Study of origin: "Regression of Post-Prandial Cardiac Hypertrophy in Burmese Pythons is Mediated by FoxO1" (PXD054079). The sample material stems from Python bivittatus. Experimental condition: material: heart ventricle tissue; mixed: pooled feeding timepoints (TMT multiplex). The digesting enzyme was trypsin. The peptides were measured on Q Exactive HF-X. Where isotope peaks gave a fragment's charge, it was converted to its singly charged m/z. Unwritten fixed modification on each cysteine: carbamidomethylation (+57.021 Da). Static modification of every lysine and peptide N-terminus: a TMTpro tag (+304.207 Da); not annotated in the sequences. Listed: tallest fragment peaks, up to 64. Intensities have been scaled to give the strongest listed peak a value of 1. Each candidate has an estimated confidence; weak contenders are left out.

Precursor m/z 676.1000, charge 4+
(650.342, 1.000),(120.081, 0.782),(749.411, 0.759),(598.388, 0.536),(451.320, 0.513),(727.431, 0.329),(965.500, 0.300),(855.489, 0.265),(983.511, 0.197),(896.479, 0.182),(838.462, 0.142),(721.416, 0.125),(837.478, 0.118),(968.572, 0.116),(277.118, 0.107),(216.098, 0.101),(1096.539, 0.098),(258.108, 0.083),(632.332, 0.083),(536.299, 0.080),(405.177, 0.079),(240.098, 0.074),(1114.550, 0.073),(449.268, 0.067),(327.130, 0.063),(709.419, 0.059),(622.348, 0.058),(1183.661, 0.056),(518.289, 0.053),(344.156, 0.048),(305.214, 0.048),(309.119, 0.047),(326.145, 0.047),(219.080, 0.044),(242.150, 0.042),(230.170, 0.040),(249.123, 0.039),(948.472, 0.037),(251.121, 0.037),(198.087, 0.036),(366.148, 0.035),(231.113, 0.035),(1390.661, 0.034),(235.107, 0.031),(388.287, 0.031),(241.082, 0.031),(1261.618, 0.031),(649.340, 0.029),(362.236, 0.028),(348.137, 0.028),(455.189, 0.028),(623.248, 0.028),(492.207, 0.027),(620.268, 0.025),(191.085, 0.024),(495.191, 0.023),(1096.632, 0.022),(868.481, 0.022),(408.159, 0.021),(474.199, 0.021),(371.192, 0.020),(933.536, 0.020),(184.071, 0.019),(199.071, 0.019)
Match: GSSNVFSMFEQSQIQEFK [almost certain]
Modifications: only the fixed ones | Elemental formula: C108[13C]14H187N25[15N]4O37S | Error: -0.2 ppm | Matched intensity: 93% | Protein match: Myosin regulatory light chain 2, atrial isoform (MYL7, A0A9F2N141) | Location: 20-37 | Species: Python bivittatus | Neutral mass: 2700.371 Da
Marked peaks: y1 451.32; y2 598.39; y3 727.43; y4 855.49; y5 968.57; y6 1096.63; y7 1183.66; b1 362.24; b2 449.27; b3 536.30; b4 650.34; b5 749.41; b6 896.48; b7 983.51; b8 1114.55; b9 1261.62; b10 1390.66; y3-18 709.42; y4-18 837.48; y4-17 838.46; b3-18 518.29; b4-18 632.33; b7-18 965.50; b8-18 1096.54; a4 622.35; a5 721.42; a6 868.48; int(SM-28) 191.09; int(QS-18) 198.09; int(QS) 216.10; int(SM) 219.08; int(FS) 235.11; int(EQ-18) 240.10; int(QI) 242.15; int(FE-28) 249.12; int(EQ) 258.11; int(FE) 277.12; int(QSQ-18) 326.15; int(QSQ) 344.16; int(FSM-18) 348.14; int(FSM) 366.15; int(IQE) 371.19; int(FEQ) 405.18; int(MFE) 408.16; int(FEQS) 492.21; int(SMFE) 495.19; Imm-F 120.08; tag ion 305.21